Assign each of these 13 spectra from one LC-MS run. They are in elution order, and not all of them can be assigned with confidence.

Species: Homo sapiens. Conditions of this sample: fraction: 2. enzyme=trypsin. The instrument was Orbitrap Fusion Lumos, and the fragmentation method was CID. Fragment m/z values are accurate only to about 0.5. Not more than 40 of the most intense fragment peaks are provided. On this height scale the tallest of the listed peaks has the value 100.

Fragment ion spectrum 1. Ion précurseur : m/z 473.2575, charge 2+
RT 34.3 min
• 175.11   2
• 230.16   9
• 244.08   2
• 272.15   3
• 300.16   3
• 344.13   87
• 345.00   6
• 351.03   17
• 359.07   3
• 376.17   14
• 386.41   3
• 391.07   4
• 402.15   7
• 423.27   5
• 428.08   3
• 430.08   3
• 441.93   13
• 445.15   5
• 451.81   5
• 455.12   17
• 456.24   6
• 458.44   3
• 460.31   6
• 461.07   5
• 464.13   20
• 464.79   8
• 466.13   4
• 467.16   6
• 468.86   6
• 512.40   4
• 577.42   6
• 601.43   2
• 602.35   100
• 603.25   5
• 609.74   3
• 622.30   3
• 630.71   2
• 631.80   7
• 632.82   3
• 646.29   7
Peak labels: nothing assigned
Putative peptide: no peptide assigned

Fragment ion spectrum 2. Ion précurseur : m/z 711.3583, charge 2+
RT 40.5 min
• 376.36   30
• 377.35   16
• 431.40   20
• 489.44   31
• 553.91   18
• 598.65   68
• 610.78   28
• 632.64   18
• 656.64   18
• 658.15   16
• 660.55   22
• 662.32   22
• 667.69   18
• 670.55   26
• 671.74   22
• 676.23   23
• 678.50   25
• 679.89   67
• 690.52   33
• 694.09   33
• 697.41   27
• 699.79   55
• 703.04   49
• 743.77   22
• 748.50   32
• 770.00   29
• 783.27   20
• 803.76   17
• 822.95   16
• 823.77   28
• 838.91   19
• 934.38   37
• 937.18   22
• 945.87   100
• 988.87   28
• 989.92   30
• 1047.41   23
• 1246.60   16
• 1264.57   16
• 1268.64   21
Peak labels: nothing assigned
Putative peptide: unidentified

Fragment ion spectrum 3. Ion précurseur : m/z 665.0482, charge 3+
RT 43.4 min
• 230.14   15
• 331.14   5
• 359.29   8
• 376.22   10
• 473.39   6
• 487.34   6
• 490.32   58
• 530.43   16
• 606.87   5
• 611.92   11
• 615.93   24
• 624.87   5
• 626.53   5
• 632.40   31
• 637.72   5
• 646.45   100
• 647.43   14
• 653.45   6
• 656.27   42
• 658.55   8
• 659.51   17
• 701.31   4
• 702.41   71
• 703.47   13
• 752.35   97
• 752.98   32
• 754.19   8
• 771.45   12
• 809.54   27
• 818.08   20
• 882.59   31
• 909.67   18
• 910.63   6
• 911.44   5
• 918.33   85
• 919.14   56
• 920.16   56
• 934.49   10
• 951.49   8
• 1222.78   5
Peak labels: nothing assigned
Putative peptide: no confident match

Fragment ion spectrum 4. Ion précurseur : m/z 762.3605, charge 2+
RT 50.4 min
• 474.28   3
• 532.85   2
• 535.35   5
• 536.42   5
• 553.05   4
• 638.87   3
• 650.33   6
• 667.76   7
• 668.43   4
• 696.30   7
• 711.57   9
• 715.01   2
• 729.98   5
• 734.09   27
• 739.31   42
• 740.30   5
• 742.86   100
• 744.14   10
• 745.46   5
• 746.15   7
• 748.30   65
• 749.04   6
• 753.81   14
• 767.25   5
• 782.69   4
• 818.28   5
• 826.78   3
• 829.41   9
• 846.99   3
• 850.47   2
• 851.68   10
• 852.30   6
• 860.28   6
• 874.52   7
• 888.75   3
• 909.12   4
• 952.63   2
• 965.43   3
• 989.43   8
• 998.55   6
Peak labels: y4 535.35, y5 +D 650.33, b2 +(+229.16)-ED 474.28, b6 874.52, b7 +D 989.43, y6-NH3 748.30
Putative peptide: (+229.16)-EDEGVDDVNFR
Conf.: good, 90%
Precursor error: -2.5 ppm; From protein: Methyl-CpG-binding domain protein 4 (MBD4, O95243); Location: 216-226; Order taken from the database: E1-D2, E3-D6, V8-R11

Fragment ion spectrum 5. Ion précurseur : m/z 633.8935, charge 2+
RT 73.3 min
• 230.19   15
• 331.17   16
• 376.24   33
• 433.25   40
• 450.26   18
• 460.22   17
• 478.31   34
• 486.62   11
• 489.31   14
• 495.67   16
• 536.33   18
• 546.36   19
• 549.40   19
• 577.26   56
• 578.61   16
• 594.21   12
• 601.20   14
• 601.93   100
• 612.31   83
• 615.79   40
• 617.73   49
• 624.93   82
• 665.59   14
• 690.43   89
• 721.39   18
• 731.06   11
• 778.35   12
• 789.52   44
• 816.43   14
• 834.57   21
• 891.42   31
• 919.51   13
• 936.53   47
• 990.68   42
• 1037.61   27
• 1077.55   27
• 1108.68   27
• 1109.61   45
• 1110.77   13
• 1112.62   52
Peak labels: y1 +K(+229.16) 376.24, y2 +G 433.25, y3 +L 546.36, y5 +GS 690.43, y6 +V 789.52, y7 +F 936.53, b1 +(+229.16)-T 331.17, b2 +F 478.31, b3 +V 577.26, b5 +GS 721.39, b6 +L 834.57, b7 +G 891.42, y7-NH3 919.51, b2-H2O 460.22, b6-H2O 816.43, a2 450.26, a3 549.40, precursor-H2O(2+) 624.93
Putative peptide: (+229.16)-TFVGSLGK(+229.16)
Conf.: good, 90%
Precursor error: -1.9 ppm; From protein: Zinc finger protein 770 (ZNF770, Q6IQ21); Location: 384-391; Order taken from the database: G4-S5

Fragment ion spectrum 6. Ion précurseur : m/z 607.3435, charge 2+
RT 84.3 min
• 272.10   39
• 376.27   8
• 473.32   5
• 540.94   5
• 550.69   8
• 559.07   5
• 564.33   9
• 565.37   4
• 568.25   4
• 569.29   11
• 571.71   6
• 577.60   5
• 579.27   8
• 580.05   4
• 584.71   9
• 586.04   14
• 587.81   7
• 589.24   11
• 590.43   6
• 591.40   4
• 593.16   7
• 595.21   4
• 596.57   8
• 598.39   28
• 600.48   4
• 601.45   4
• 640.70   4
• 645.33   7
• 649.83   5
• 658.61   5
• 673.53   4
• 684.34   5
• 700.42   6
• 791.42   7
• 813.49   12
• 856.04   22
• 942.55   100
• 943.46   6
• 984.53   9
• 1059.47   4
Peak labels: nothing assigned
Putative peptide: unidentified

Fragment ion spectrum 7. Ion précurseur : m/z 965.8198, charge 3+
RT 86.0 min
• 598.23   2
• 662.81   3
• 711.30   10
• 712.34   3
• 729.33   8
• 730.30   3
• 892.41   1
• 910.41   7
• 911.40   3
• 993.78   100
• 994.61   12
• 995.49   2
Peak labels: nothing assigned
Putative peptide: no peptide assigned

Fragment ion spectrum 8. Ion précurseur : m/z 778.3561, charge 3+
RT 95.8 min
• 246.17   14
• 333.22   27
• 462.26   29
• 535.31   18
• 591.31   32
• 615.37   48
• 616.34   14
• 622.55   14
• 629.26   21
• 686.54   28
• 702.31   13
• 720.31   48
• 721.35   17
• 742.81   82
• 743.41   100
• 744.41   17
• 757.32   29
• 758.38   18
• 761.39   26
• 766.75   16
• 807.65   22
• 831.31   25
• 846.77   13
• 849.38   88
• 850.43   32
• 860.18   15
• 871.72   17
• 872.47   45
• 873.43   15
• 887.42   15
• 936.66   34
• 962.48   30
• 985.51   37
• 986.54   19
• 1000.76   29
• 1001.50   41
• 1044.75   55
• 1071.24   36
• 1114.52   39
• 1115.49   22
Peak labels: nothing assigned
Putative peptide: no confident match

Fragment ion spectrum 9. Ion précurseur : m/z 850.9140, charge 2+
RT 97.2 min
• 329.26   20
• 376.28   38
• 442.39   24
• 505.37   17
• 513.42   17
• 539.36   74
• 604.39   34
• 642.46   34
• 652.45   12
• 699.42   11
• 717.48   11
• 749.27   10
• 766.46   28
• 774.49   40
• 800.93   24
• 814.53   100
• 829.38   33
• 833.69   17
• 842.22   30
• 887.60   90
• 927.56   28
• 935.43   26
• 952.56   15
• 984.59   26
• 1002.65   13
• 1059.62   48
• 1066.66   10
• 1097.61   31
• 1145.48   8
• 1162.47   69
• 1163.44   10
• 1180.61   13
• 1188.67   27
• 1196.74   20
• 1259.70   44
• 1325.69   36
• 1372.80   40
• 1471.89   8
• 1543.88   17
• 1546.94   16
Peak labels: nothing assigned
Putative peptide: no peptide assigned

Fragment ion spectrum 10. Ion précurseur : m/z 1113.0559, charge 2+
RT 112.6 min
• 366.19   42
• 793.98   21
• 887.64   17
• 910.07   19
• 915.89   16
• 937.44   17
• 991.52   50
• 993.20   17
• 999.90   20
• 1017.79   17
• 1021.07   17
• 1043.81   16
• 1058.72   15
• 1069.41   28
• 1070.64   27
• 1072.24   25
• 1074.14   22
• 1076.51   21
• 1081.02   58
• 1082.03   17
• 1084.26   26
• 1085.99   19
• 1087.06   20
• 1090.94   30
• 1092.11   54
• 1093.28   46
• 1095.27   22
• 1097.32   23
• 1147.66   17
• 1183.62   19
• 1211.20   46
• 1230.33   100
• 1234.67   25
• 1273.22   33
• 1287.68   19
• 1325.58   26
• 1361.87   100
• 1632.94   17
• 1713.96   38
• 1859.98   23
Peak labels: y8 887.64, y11 +TFV 1234.67, b7 991.52
Putative peptide: (+229.16)-GMESLEDTFVSQANALQR
Conf.: tentative, 60%

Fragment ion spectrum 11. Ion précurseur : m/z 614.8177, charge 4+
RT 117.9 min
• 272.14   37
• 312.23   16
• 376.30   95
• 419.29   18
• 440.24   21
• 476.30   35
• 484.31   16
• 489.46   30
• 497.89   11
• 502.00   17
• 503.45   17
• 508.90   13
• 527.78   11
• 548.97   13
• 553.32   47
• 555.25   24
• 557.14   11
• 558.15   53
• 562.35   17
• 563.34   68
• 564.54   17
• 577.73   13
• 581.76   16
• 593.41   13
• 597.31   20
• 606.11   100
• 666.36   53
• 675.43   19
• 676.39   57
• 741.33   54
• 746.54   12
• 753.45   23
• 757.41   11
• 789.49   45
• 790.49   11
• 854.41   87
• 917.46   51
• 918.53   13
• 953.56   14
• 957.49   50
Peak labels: nothing assigned
Putative peptide: no peptide assigned

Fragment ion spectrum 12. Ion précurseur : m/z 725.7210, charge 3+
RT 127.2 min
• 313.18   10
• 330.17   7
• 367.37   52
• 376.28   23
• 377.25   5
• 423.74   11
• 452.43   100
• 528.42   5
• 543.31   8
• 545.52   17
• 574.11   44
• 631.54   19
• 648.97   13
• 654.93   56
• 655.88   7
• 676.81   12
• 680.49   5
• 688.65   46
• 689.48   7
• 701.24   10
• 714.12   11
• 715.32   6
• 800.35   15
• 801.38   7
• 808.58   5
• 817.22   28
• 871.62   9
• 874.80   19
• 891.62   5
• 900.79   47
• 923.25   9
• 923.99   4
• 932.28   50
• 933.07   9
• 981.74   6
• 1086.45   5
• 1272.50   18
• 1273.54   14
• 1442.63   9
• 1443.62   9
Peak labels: nothing assigned
Putative peptide: unassigned

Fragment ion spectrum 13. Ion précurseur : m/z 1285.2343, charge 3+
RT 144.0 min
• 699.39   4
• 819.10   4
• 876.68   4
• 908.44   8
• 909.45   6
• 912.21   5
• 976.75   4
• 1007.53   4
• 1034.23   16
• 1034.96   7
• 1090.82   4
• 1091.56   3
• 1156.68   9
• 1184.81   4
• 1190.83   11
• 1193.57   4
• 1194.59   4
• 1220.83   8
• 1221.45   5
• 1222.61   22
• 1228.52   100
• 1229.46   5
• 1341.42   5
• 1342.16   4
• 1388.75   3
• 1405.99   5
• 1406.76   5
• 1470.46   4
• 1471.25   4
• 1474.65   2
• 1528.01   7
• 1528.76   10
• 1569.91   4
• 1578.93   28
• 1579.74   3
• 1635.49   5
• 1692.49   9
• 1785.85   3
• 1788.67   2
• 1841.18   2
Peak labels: nothing assigned
Putative peptide: none found